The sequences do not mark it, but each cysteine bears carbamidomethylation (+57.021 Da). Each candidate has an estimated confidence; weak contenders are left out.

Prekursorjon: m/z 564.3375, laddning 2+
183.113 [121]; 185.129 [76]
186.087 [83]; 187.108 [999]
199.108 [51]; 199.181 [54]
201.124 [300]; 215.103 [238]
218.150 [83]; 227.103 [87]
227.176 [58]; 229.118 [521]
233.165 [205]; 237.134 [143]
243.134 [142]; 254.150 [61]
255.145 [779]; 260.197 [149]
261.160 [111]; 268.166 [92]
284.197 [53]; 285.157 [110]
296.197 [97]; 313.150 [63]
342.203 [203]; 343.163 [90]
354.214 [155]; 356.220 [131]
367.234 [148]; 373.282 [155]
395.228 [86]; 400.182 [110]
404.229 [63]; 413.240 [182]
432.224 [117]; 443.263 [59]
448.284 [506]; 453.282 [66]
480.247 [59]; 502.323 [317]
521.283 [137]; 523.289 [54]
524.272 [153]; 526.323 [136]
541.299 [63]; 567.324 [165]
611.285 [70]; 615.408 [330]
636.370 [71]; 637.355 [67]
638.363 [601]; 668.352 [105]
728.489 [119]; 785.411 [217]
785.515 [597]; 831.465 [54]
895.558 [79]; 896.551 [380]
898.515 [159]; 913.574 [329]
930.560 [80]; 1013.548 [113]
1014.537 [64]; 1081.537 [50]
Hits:
#1 N(+0.98)VQGIIEILK: near certain, 99%
Modified residues: deamidation on N1 | Elemental formula: C51H90N12O16 | Calculated mass: 1126.6598 Da | Source protein: Leucine-rich PPR motif-containing protein, mitochondrial (LRPPRC, P42704) | Neutral mass: 1126.660 Da | Order not shown by the fragments: N1-V2, L9-K10
Identified fragments: 260.197 -> y2 | 373.282 -> y3 | 502.323 -> y4 | 615.408 -> y5 | 728.489 -> y6 | 785.515 -> y7 | 913.574 -> y8 | 215.103 -> b2 | 343.163 -> b3 | 400.182 -> b4 | 895.558 -> y8-H2O | 896.551 -> y8-NH3 | 448.284 -> y8-H2O++ | 187.108 -> a2 | 284.197 -> internal GII | 285.157 -> internal VQG | 356.220 -> internal IIE | 413.240 -> internal GIIE

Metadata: The analysed material came from Homo sapiens. The sample: run type: fraction series; material: cell lysate tryptic digest; method: 2D SCX-RP UHPLC-MS/MS, long gradients; fraction: SCX 20 mM salt step. Digested with trypsin. Fragmentation technique: HCD.